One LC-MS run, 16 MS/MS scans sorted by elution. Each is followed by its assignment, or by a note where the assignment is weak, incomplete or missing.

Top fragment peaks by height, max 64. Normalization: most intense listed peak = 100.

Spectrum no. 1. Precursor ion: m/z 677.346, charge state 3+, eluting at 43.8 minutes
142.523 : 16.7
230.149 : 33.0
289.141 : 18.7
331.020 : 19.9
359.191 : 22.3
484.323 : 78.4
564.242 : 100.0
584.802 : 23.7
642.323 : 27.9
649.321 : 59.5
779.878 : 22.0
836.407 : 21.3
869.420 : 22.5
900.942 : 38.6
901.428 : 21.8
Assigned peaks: 484.323 y4; 779.878 y12(2+); 836.407 y13(2+) +I; 900.942 y14(2+) +E; 230.149 b2 +TK; 359.191 b3 +E; 584.802 y9-H2O(2+); 649.321 y10-H2O(2+)
Assignment: TKEIENEW(+15.99)EQKDPLVR
Match probability: 35%

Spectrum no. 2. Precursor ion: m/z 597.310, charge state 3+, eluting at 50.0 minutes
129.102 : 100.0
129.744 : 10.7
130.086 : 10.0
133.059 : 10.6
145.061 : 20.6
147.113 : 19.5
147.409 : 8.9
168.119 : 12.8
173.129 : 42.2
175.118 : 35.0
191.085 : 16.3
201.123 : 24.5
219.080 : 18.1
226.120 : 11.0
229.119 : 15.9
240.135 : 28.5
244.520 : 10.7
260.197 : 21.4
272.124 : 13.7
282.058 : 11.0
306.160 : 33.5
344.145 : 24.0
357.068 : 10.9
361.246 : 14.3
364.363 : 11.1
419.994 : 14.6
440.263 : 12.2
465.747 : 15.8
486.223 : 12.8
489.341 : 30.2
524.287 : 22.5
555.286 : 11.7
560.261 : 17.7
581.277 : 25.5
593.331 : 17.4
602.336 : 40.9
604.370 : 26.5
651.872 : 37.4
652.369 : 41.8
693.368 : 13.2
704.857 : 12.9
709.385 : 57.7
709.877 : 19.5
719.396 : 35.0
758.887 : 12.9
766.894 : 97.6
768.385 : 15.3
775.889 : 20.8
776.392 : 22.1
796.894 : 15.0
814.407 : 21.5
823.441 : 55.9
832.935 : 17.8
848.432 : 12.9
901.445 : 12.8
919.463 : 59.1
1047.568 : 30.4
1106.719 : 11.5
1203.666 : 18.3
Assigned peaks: 147.113 y1 +K; 260.197 y2 +L; 361.246 y3 +T; 489.341 y4 +K; 604.370 y5 +D; 719.396 y6 +N(+0.98); 848.432 y7 +E; 919.463 y8 +A; 1047.568 y9 +K; 524.287 y9(2+); 1203.666 y11 +GV; 602.336 y11(2+); 651.872 y12(2+) +V; 709.385 y13(2+) +D; 766.894 y14(2+) +D; 823.441 y15(2+) +L; 145.061 b2 +GS; 129.102 y1-H2O; 130.086 y1-NH3; 593.331 y11-H2O(2+); 240.135 b3-H2O; 173.129 internal SL-CO; 201.123 internal SL; 229.119 internal LD; 272.124 internal DVG; 344.145 internal LDD; 652.369 y12(2+) M+1
Assignment: GSLDDVGVKAEN(+0.98)DKTLK
Match probability: 99%

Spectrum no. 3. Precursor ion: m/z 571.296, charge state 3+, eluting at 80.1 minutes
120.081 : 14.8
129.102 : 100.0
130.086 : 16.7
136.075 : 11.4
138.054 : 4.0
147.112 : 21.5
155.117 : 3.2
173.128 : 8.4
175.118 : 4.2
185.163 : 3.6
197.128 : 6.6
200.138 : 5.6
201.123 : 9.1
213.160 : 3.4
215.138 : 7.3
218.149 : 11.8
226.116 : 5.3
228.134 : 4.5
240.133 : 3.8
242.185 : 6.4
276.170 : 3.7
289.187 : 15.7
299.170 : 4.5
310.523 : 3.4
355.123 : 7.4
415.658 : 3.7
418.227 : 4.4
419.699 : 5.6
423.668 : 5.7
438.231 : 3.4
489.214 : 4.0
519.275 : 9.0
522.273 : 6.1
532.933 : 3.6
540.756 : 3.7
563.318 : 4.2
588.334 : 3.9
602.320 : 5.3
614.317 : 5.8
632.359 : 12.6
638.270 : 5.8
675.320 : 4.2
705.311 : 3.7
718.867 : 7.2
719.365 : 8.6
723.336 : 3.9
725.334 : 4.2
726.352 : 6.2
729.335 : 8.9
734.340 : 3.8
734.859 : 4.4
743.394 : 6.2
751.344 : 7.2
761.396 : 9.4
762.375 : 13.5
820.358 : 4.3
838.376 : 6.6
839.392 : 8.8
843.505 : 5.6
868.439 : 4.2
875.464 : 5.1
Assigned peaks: 147.112 y1 +K; 218.149 y2 +A; 289.187 y3 +A; 418.227 y4 +E; 519.275 y5 +T; 632.359 y6 +L; 761.396 y7 +E; 242.185 b2 +LK; 638.270 b5 +E(+23.96)QD; 751.344 b6 +L; 838.376 b7 +S; 419.699 b7(2+); 540.756 b9(2+) +IE; 129.102 y1-H2O; 130.086 y1-NH3; 200.138 y2-H2O; 201.123 y2-NH3; 743.394 y7-H2O
Assignment: LKEQDLSIELTEAAK, carrying an aluminium ion in place of three protons (+23.958 Da) at an undetermined site
Match probability: 90%

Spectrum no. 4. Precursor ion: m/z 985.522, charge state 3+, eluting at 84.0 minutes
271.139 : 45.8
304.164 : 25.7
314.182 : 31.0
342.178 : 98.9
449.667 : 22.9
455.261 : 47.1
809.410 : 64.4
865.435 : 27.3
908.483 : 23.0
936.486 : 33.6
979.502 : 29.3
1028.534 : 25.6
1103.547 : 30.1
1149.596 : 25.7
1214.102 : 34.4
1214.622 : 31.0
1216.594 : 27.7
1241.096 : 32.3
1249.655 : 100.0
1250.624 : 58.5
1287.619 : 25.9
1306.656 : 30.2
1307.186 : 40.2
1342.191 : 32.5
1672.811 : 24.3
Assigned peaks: 809.410 y7; 908.483 y8 +V; 1216.594 y11 +NGH; 1287.619 y12 +A; 1672.811 y16; 936.486 y18(2+) +KA; 1028.534 y20(2+) +AL; 1149.596 y22(2+) +NQ; 1214.102 y23(2+) +E; 1249.655 y24(2+) +A; 271.139 b4; 342.178 b5 +A; 455.261 b6 +I; 314.182 a5
Assignment: GAAAAIAENQALKAGLNTANGHVTYEAVAR selected as M+2
Match probability: 90%

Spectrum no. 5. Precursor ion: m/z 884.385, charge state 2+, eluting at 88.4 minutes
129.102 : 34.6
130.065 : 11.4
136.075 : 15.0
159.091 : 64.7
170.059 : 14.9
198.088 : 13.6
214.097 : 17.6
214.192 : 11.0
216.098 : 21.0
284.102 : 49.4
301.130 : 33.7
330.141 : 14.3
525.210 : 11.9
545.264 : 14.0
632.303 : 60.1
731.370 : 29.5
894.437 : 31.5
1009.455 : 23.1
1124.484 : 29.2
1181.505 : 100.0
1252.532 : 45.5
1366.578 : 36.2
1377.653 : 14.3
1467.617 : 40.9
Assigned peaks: 545.264 y5; 632.303 y6 +S; 731.370 y7 +V; 894.437 y8 +Y; 1009.455 y9 +D; 1124.484 y10 +D; 1181.505 y11 +G; 1252.532 y12 +A; 1366.578 y13 +N; 1467.617 y14 +T; 301.130 b2 +WN; 129.102 y1-H2O; 284.102 b2-NH3; 198.088 internal NT-H2O; 216.098 internal NT; 330.141 internal NTN; 136.075 immonium Y; 159.091 immonium W
Assignment: WNTNAGDDYVSN(-17.03)GPFK
Match probability: 70%

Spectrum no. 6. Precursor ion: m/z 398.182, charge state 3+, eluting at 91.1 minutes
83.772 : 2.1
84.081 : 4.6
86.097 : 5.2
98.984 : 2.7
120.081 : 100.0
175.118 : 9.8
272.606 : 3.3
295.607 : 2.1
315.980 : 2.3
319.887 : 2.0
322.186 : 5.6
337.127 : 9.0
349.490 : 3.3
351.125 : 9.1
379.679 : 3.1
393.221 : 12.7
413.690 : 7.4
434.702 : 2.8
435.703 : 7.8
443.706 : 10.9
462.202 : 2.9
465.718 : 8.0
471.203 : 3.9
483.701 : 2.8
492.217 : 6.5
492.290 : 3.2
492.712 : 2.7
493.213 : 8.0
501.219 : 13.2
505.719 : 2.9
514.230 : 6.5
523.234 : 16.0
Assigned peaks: 175.118 y1 +R; 322.186 y2 +F; 393.221 y3 +A; 492.290 y4 +V; 379.679 y6(2+) +VE(+37.95); 465.718 y8(2+) +AT; 523.234 y9(2+) +D; 514.230 y9-H2O(2+); 120.081 immonium F
Assignment: FDATVEVAFR with a calcium ion in place of two protons (+37.947 Da); the site is not settled
Match probability: 90%

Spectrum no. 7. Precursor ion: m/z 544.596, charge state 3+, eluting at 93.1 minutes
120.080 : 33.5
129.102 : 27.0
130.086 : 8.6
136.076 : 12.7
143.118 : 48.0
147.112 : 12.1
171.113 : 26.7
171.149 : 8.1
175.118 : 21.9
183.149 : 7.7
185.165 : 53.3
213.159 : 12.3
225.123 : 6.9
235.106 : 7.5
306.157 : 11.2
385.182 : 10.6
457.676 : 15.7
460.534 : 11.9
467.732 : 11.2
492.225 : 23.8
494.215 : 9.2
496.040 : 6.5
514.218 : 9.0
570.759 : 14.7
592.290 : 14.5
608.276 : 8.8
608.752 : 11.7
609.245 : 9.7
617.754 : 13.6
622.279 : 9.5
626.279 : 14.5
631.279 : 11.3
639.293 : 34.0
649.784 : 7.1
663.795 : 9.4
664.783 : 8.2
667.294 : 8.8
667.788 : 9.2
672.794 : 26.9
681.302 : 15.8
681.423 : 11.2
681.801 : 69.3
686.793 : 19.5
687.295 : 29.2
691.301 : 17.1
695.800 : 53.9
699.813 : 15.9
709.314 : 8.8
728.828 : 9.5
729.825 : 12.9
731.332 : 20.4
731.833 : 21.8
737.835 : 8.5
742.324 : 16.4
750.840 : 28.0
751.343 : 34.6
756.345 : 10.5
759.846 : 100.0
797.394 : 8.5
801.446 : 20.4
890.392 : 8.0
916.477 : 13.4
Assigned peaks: 147.112 y1 +K; 631.279 y11(2+); 681.801 y12(2+) +T; 731.332 y13(2+) +V; 759.846 y14(2+) +G; 171.113 b2 +LG; 129.102 y1-H2O; 130.086 y1-NH3; 672.794 y12-H2O(2+); 750.840 y14-H2O(2+); 143.118 a2; 120.080 immonium F; 731.833 y13(2+) M+1; 751.343 y14-H2O(2+) M+1
Assignment: LGVTGNSFVAPQFEK, carrying a calcium ion in place of two protons (+37.947 Da) at an undetermined site
Match probability: 35%

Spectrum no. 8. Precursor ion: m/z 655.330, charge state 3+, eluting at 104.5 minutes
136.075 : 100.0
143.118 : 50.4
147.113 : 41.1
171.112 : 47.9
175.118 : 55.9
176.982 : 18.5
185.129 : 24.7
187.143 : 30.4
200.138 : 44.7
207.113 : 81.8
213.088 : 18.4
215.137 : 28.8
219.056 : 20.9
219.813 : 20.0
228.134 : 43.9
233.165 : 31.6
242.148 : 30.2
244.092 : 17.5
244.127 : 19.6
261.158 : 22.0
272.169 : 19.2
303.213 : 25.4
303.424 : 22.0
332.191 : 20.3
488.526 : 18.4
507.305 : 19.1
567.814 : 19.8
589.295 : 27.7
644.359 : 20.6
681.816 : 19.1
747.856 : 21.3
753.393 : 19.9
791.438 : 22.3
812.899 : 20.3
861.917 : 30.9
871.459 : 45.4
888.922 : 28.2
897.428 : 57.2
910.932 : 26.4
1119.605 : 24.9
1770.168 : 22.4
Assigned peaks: 175.118 y1 +R; 507.305 y9(2+); 747.856 y14(2+); 861.917 y16(2+) +VE; 897.428 y17(2+) +A; 171.112 b2 +VA; 242.148 b3 +A; 888.922 y17-NH3(2+); 143.118 a2; 244.092 internal GDA
Assignment: VAAVEAEGDAQTGINIVLR with a calcium ion in place of two protons (+37.947 Da); the site is not settled
Match probability: 25%

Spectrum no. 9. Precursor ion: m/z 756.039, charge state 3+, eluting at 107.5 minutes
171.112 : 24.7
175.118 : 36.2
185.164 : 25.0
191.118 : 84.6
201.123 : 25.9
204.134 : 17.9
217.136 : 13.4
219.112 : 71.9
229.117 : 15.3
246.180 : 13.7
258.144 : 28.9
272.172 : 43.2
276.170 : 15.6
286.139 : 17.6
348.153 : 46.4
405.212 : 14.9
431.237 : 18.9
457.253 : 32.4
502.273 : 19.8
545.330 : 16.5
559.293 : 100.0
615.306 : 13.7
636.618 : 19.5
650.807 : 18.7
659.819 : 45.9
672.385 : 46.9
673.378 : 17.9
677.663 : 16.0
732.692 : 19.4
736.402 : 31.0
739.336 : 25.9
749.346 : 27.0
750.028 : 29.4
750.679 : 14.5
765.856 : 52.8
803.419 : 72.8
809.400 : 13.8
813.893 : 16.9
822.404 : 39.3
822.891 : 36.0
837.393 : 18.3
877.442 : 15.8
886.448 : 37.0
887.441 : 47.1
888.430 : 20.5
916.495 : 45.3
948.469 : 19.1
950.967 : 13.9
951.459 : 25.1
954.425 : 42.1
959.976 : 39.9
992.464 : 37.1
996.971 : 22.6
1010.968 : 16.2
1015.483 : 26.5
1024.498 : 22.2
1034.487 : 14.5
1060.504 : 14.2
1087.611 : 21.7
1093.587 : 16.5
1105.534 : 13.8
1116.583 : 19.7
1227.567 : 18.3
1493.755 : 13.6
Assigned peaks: 246.180 y2 +VK; 545.330 y5 +GEI; 659.819 y12(2+); 765.856 y14(2+) +PD; 822.404 y15(2+) +L; 886.448 y16(2+) +K; 959.976 y17(2+) +F; 1024.498 y18(2+) +E; 219.112 b2 +AF; 348.153 b3 +E; 736.402 b6 +FKL; 948.469 b8 +PD; 954.425 b17(2+); 1010.968 b18(2+) +I; 1060.504 b19(2+) +V; 650.807 y12-H2O(2+); 813.893 y15-NH3(2+); 877.442 y16-H2O(2+); 950.967 y17-H2O(2+); 951.459 y17-NH3(2+); 1015.483 y18-H2O(2+); 191.118 a2; 750.028 p-H2O(3+); 171.112 internal IG; 201.123 internal DI-CO; 229.117 internal DI; 276.170 internal FK; 286.139 internal DIG; 405.212 internal EFK
Assignment: AFEFKLPDIGEGIHEGEIVK and a calcium ion in place of two protons (+37.947 Da), position not fixed by the fragments
Match probability: 90%

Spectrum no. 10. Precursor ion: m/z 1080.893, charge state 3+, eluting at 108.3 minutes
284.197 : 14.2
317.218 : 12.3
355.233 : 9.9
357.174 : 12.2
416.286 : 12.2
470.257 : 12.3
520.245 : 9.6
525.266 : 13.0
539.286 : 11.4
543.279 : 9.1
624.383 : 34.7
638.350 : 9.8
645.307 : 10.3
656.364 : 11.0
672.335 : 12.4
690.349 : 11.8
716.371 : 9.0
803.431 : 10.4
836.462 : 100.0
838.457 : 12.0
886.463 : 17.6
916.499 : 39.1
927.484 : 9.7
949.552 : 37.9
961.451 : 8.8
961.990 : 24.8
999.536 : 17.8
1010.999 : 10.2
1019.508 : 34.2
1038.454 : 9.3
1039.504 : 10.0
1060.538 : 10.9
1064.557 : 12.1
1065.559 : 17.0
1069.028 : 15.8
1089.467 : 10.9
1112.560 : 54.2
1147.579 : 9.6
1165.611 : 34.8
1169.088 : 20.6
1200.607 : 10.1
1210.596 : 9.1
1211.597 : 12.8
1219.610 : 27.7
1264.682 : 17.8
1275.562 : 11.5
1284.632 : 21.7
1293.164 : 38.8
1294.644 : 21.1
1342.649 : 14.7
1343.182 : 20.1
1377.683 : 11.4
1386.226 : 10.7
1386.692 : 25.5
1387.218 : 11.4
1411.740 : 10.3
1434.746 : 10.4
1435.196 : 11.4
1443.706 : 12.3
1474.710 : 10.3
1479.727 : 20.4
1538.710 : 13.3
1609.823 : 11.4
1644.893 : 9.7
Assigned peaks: 317.218 y3 +AVK; 416.286 y4 +V; 624.383 y6 +HA; 836.462 y8 +PD; 949.552 y9 +I; 1064.557 y10 +D; 1165.611 y11 +T; 1264.682 y12 +V; 961.990 y18(2+); 1019.508 y19(2+) +N(+0.98); 1069.028 y20(2+) +V; 1112.560 y21(2+) +S; 1169.088 y22(2+) +I; 1219.610 y23(2+) +T; 1293.164 y24(2+) +F; 1386.226 y26(2+) +SV; 1443.706 y27(2+) +D; 284.197 b3 +IGI; 355.233 b4 +A; 470.257 b5 +D; 656.364 b7 +SV; 803.431 b8 +F; 1377.683 b26(2+); 1010.999 y19-NH3(2+); 1060.538 y20-NH3(2+); 1210.596 y23-H2O(2+); 1284.632 y24-NH3(2+); 1435.196 y27-NH3(2+); 539.286 b6-H2O; 638.350 b7-H2O; 886.463 b9-H2O; 999.536 b10-H2O; 357.174 internal GIAD
Assignment: IGIADSVFTISVN(+0.98)GEKNTEVTDIPDHAVAVK
Match probability: 90%
Competing matches: IGIADSVFTISVNGEKN(+0.98)TEVTDIPDHAVAVK 10%
Positional isomers that this scan does not fully resolve.

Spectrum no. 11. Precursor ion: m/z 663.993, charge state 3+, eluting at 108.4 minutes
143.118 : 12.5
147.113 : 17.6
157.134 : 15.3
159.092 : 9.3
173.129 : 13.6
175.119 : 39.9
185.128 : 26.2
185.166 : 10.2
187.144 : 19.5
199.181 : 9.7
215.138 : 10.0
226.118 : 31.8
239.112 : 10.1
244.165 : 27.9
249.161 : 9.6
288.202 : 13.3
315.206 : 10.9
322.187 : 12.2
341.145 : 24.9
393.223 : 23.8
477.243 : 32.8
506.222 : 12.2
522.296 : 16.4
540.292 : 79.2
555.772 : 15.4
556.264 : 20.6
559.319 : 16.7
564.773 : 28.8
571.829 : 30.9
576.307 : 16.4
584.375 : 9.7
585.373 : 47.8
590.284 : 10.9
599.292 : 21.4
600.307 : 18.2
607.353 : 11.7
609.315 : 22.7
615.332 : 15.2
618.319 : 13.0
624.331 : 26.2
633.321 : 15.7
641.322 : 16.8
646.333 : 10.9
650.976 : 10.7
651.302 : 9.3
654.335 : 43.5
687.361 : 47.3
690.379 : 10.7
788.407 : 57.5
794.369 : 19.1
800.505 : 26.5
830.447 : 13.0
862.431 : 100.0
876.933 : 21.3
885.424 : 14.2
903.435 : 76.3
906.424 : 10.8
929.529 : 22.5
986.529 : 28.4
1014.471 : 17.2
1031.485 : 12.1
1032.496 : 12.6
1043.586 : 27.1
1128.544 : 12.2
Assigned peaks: 175.119 y1 +R; 322.187 y2 +F; 393.223 y3 +A; 540.292 y4 +F; 687.361 y5 +F; 788.407 y6 +T; 903.435 y7 +D; 1031.485 y8 +Q; 1128.544 y9 +P; 564.773 y9(2+); 690.379 b6; 862.431 b8 +GD; 885.424 y7-H2O; 1014.471 y8-NH3; 555.772 y9-H2O(2+); 556.264 y9-NH3(2+); 341.145 internal DPQ; 1032.496 y8 M+1
Assignment: KIAFETGDPQDTFFAFR
Match probability: 99%

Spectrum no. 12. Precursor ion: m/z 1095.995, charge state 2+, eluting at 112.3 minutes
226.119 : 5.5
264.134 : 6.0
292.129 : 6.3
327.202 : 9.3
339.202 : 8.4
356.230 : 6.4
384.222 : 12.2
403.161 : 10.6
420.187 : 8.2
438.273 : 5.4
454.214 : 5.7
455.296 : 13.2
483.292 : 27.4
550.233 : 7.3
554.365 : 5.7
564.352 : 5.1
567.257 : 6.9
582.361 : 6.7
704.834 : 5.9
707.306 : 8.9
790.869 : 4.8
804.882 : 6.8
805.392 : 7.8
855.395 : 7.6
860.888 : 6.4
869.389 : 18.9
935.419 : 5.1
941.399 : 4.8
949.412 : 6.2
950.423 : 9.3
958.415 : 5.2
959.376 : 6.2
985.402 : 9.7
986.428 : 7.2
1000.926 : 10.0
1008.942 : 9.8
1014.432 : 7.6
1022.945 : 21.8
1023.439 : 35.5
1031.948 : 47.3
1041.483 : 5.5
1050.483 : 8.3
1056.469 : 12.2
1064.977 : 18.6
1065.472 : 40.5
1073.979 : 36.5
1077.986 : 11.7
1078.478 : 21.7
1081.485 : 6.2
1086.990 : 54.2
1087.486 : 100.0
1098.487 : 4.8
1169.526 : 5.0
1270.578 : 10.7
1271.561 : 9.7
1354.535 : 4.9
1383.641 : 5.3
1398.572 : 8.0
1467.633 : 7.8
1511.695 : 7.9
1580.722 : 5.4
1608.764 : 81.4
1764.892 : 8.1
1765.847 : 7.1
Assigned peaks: none
Assignment: unidentified

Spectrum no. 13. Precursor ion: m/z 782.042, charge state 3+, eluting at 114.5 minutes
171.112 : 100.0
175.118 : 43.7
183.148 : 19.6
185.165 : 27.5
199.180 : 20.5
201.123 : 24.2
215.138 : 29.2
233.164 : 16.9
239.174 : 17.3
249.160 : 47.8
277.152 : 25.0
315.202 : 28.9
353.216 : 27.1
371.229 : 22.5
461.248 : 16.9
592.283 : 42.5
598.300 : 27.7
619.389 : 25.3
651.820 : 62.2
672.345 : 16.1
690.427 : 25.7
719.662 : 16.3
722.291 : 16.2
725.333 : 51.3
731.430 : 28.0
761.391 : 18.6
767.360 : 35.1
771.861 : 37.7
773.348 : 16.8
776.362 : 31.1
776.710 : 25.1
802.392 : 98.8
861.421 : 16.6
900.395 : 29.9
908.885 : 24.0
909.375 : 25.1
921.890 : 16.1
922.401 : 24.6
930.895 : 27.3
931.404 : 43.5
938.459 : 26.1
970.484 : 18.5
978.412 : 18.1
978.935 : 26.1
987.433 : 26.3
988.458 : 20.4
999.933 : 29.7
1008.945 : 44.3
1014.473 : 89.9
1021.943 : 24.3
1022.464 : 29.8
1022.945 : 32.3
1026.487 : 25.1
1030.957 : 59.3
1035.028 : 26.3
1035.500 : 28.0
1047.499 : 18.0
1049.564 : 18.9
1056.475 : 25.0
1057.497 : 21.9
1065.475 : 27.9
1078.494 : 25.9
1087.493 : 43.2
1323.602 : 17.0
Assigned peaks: 175.118 y1 +R; 461.248 y4 +ANT; 598.300 y5 +H; 802.392 y7 +GF; 1014.473 y9 +PD; 930.895 y16(2+); 987.433 y17(2+) +L; 1030.957 y18(2+) +S; 1087.493 y19(2+) +L; 725.333 y19(3+); 171.112 b2 +AV; 371.229 b4 +LS; 900.395 y8-NH3; 921.890 y16-H2O(2+); 922.401 y16-NH3(2+); 978.935 y17-NH3(2+); 1021.943 y18-H2O(2+); 1022.464 y18-NH3(2+); 1078.494 y19-H2O(2+); 353.216 b4-H2O; 776.362 p-NH3(3+); 201.123 internal LS; 215.138 internal TI; 931.404 y16(2+) M+1
Assignment: AVLSLGTIEFNFPDGFHANTR with a potassium ion in place of a proton (+37.956 Da) (unlocalised)
Match probability: 40%

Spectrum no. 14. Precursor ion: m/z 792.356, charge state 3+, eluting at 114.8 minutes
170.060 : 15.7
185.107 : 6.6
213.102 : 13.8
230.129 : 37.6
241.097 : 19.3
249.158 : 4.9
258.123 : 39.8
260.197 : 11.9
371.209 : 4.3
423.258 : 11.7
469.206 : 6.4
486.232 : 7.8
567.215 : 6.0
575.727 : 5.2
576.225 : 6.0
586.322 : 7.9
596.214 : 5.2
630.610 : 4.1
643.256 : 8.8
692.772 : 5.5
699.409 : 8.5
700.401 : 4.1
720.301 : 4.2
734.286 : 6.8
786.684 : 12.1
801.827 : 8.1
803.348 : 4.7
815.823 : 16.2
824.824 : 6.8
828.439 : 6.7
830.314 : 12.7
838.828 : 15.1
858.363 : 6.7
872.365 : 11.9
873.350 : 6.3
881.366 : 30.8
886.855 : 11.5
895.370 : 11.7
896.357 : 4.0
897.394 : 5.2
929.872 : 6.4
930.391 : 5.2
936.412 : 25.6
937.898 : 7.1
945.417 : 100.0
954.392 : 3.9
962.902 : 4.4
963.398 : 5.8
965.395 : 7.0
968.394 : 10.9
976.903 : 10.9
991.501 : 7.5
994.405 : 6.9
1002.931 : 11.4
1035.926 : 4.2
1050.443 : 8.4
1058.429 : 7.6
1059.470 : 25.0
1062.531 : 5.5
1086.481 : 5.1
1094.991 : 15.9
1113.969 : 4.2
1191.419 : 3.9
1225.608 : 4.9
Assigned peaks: 260.197 y2 +IK; 423.258 y3 +Y; 586.322 y4 +Y; 699.409 y5 +L; 828.439 y6 +E; 991.501 y7 +Y; 1062.531 y8 +A; 1225.608 y9 +Y; 945.417 y15(2+); 1002.931 y16(2+) +D; 1059.470 y17(2+) +L; 1094.991 y18(2+) +A; 258.123 b2 +WA; 371.209 b3 +L; 486.232 b4 +D; 936.412 y15-H2O(2+); 994.405 y16-NH3(2+); 1086.481 y18-NH3(2+); 230.129 a2; 786.684 p-NH3(3+)
Assignment: WALDPANESQYAYELYYIK + a calcium ion in place of two protons (+37.947 Da) (site open)
Match probability: 90%

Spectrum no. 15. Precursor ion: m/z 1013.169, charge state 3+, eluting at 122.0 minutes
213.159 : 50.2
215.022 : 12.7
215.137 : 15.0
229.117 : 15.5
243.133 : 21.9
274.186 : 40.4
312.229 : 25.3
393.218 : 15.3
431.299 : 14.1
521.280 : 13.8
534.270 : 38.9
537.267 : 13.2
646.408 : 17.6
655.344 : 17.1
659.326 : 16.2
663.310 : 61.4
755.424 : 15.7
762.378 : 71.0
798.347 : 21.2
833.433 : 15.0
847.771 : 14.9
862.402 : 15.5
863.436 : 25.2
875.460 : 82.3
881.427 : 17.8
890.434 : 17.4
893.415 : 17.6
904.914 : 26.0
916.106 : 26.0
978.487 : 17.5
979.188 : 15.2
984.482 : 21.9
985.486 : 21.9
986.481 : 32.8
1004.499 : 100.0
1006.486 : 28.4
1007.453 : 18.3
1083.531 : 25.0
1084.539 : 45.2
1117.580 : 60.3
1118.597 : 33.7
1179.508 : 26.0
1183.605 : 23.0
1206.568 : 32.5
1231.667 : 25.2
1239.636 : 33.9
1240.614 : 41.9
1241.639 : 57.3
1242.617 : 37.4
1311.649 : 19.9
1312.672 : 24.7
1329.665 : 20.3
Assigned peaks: 274.186 y2 +VR; 534.270 y4 +ME; 663.310 y5 +E; 762.378 y6 +V; 875.460 y7 +L; 1004.499 y8 +E; 1117.580 y9 +L; 213.159 b2 +IV; 312.229 b3 +V; 986.481 y8-H2O
Assignment: IVVFLNKC(+57.02)DMVDDEELLELVEMEVR
Match probability: 90%

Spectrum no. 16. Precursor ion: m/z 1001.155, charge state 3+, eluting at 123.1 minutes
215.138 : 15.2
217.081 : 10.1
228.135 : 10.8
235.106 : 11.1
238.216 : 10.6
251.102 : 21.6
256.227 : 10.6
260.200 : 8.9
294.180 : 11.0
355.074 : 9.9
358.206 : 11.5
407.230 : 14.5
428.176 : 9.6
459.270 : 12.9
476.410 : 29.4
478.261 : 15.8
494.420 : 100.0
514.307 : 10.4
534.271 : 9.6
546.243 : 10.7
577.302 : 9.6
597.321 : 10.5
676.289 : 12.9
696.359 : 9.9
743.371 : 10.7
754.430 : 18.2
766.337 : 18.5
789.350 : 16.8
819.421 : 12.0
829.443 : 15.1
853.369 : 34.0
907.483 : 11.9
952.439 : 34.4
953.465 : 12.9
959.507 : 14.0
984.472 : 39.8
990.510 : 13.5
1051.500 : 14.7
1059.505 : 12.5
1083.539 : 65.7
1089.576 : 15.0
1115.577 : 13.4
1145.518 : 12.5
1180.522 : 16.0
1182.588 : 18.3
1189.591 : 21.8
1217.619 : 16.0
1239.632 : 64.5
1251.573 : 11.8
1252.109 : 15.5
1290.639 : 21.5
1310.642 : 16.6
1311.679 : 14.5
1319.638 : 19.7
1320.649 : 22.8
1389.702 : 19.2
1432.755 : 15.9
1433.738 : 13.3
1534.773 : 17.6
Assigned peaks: 294.180 y2 +FK; 766.337 y7; 853.369 y8 +S; 952.439 y9 +V; 1051.500 y10 +V; 1251.573 y12 +AE; 251.102 b2 +SY; 1252.109 y25-H2O(2+)
Assignment: SYVEPFALDEALSGGVIAEVVSDGDGQFK selected as M+2
Match probability: 90%

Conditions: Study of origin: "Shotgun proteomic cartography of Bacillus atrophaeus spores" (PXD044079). The material is from Bacillus atrophaeus ATCC 9372. Conditions of this sample: strain: ATCC 9372; material: spores; extract: SDS-PAGE single band, trypsin digest. Digested with trypsin. The mass spectrometer was Q Exactive HF.